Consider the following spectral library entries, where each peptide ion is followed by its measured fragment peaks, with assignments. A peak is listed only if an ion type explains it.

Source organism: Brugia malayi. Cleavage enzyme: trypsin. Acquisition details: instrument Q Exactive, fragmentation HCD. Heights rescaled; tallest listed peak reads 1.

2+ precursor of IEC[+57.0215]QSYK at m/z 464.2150
(101.071,0.07) Imm-Q
(102.055,0.11) Imm-E
(129.102,1.00) y1-H2O
(130.086,0.09) y1-NH3
(133.042,0.06) Imm-C(cam)
(136.075,0.09) Imm-Y
(147.112,0.13) y1
(215.138,0.33) a2
(243.133,0.19) b2
(310.174,0.03) y2
(358.116,0.02) int C[+57.0215]QS-H2O
(376.127,0.07) int C[+57.0215]QS
(397.205,0.08) y3
(403.162,0.02) b3
(455.207,0.02) p-H2O^2
(508.237,0.02) y4-NH3
(525.263,0.05) y4
(668.270,0.03) y5-NH3
(685.293,0.55) y5
(796.327,0.03) y6-H2O
(814.337,0.32) y6
P(correct): 0.99

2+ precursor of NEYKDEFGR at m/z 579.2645
(102.055,0.36) Imm-E
(112.087,0.13) Imm-R-NH3
(120.080,0.23) Imm-F
(136.075,0.77) Imm-Y
(158.092,0.07) y1-NH3
(175.118,0.25) y1
(215.112,0.12) y2-NH3
(216.097,0.65) a2
(226.081,0.34) b2-H2O
(232.139,0.10) y2
(244.091,0.54) b2
(245.077,0.06) int DE
(292.164,0.09) int YK
(362.180,0.08) y3-NH3
(376.189,0.07) y6^2
(379.207,0.48) y3
(407.153,0.23) b3
(457.718,0.10) y7^2
(490.236,0.07) y4-H2O
(508.251,0.59) y4
(513.235,0.11) y8-H2O^2
(570.747,0.65) p-NH3^2
(623.275,1.00) y5
(751.371,0.59) y6
(914.432,0.59) y7
P(correct): 0.99

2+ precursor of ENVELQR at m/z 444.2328
(101.071,0.30) Imm-Q
(102.055,0.36) a1
(112.087,0.11) Imm-R-NH3
(158.092,0.23) y1-NH3
(175.118,0.95) y1
(201.123,0.13) int VE-CO
(226.082,0.47) b2-H2O
(229.118,0.21) int VE
(242.149,0.14) int LQ
(244.092,0.20) b2
(286.150,0.27) y2-NH3
(303.176,0.44) y2
(325.150,0.18) b3-H2O
(399.233,0.10) y3-NH3
(416.260,1.00) y3
(527.292,0.29) y4-H2O
(545.302,0.99) y4
(644.370,0.43) y5
P(correct): 0.99

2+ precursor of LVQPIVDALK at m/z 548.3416
(101.071,0.56) Imm-Q
(129.102,0.20) y1-H2O
(130.086,0.21) y1-NH3
(147.112,0.31) y1
(159.076,0.03) int DA-CO
(183.149,0.53) int PI-CO
(185.164,1.00) a2
(187.071,0.05) int DA
(211.144,0.31) int PI
(213.159,0.36) b2
(215.102,0.16) int VD
(228.134,0.07) int VQ
(260.196,0.12) y2
(286.139,0.18) int VDA
(300.154,0.03) int DAL
(310.211,0.08) int PIV
(328.186,0.10) int IVD
(331.233,0.20) y3
(339.202,0.03) int QPI
(341.217,0.16) b3
(378.236,0.05) y7^2
(399.222,0.05) int IVDA
(420.259,0.03) b4-H2O
(421.243,0.06) b4-NH3
(425.238,0.20) int PIVD
(433.259,0.36) y8-H2O^2
(446.260,0.31) y4
(496.275,0.14) int PIVDA
(545.328,0.25) y5
(609.358,0.07) int PIVDAL
(658.412,0.12) y6
(755.464,0.94) y7
(865.510,0.06) y8-H2O
(866.497,0.24) y8-NH3
(883.522,0.13) y8
P(correct): 0.99

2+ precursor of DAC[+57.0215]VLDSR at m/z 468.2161
(112.087,0.06) Imm-R-NH3
(133.042,0.48) Imm-C(cam)
(158.092,0.17) y1-NH3
(159.076,0.38) a2
(175.070,0.03) int DS-CO
(175.118,0.23) y1
(187.070,0.14) b2
(201.122,0.08) int LD-CO
(203.065,0.03) int DS
(229.117,0.03) int LD
(232.110,0.29) int C[+57.0215]V-CO
(245.123,0.10) y2-NH3
(260.105,0.07) int C[+57.0215]V
(262.150,1.00) y2
(347.100,0.19) b3
(360.148,0.04) y3-NH3
(375.181,0.06) y6^2
(377.176,0.13) y3
(490.259,0.38) y4
(589.326,0.29) y5
(749.357,0.18) y6
P(correct): 0.99